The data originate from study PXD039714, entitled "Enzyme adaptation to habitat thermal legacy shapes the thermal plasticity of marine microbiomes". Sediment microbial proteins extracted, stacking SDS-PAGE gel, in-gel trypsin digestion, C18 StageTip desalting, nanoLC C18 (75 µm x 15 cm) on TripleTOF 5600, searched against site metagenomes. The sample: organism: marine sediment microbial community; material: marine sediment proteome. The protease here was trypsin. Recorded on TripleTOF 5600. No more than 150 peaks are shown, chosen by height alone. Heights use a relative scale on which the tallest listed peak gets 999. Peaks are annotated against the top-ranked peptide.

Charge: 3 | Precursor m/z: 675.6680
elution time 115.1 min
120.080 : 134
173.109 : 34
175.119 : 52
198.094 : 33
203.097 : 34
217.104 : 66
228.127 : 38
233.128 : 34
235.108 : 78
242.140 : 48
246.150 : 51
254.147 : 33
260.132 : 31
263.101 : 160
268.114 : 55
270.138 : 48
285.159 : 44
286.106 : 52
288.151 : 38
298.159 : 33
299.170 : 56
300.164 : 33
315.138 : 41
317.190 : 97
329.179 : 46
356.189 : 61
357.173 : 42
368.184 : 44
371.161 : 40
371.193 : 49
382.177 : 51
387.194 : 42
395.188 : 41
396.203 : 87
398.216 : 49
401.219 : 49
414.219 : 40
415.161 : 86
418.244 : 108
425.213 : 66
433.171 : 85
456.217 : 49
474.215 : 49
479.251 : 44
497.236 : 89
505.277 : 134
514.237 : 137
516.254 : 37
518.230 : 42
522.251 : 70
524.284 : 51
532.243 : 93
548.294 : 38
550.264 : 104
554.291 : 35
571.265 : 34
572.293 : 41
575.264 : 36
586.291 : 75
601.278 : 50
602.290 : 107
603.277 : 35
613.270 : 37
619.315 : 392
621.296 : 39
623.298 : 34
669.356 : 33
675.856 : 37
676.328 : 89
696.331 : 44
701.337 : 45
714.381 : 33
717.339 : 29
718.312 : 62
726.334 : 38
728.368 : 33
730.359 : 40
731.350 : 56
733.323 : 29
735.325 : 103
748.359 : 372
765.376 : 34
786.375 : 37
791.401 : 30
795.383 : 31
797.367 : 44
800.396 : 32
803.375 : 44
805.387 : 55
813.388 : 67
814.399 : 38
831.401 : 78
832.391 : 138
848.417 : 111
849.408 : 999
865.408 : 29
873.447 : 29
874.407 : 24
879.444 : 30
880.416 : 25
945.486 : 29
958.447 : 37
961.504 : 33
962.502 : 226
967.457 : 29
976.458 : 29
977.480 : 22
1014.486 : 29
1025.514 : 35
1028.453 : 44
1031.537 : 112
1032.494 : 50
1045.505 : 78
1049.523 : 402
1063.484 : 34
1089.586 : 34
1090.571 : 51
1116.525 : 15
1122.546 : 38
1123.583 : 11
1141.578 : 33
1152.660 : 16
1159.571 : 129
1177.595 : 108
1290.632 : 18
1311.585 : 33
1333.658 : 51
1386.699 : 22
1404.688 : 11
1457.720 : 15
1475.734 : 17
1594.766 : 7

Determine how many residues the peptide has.
The peptide is 19 residues long.

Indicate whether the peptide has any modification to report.
The answer is no.

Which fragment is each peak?
175.12 = y_1 +R, 317.19 = y_3 +AA, 418.24 = y_4 +T, 505.28 = y_5 +S, 619.32 = y_6 +N, 1177.60 = y_11, 1475.73 = y_14 +ANL, 263.10 = b_2 +FD, 621.30 = b_6, 735.33 = b_7 +N, 848.42 = b_8 +L, 300.16 = y_3-NH3, 401.22 = y_4-NH3, 602.29 = y_6-NH3, 803.38 = y_8-H2O, 1159.57 = y_11-H2O, 1386.70 = y_13-H2O, 1457.72 = y_14-H2O, 873.45 = y_17-NH3++, 433.17 = b_4-H2O, 532.24 = b_5-H2O, 603.28 = b_6-H2O, 718.31 = b_7-NH3, 831.40 = b_8-NH3, 795.38 = b_15-H2O++, 235.11 = a_2, 285.16 = int VAN, 299.17 = int ANL, 120.08 = imm. F

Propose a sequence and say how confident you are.
FDSTVANLRSISDNSTAAR [high, 99%]